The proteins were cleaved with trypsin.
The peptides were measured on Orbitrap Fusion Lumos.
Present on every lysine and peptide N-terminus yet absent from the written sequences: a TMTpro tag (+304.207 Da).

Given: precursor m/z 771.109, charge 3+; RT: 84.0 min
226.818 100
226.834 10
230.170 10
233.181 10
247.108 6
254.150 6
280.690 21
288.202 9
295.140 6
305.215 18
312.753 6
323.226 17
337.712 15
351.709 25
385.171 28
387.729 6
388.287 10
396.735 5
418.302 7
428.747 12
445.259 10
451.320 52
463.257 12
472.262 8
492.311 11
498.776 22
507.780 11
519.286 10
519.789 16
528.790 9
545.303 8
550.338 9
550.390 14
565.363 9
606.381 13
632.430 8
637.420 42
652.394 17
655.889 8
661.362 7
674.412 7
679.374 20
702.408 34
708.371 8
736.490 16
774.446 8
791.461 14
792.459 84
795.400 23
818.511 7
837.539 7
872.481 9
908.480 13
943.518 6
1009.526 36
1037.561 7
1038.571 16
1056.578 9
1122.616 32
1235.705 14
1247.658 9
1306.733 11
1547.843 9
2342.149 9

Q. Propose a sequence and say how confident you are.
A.
* SWTLPTADALNTVSVK, 99%

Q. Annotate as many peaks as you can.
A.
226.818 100 unassigned
226.834 10 unassigned
230.170 10 unassigned
233.181 10 unassigned
247.108 6 unassigned
254.150 6 unassigned
280.690 21 unassigned
288.202 9 unassigned
295.140 6 unassigned
305.215 18 whole tag
312.753 6 unassigned
323.226 17 unassigned
337.712 15 unassigned
351.709 25 unassigned
385.171 28 int. PTAD
387.729 6 unassigned
388.287 10 unassigned
396.735 5 unassigned
418.302 7 unassigned
428.747 12 unassigned
445.259 10 unassigned
451.320 52 y1
463.257 12 unassigned
472.262 8 unassigned
492.311 11 unassigned
498.776 22 unassigned
507.780 11 unassigned
519.286 10 unassigned
519.789 16 unassigned
528.790 9 unassigned
545.303 8 unassigned
550.338 9 unassigned
550.390 14 y2
565.363 9 unassigned
606.381 13 unassigned
632.430 8 unassigned
637.420 42 y3
652.394 17 unassigned
655.889 8 unassigned
661.362 7 b3-H2O
674.412 7 unassigned
679.374 20 b3
702.408 34 unassigned
708.371 8 unassigned
736.490 16 y4
774.446 8 b4-H2O
791.461 14 unassigned
792.459 84 b4
795.400 23 unassigned
818.511 7 unassigned
837.539 7 y5
872.481 9 unassigned
908.480 13 unassigned
943.518 6 unassigned
1009.526 36 unassigned
1037.561 7 unassigned
1038.571 16 unassigned
1056.578 9 unassigned
1122.616 32 unassigned
1235.705 14 unassigned
1247.658 9 b9
1306.733 11 unassigned
1547.843 9 unassigned
2342.149 9 unassigned

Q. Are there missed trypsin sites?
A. No missed cleavages.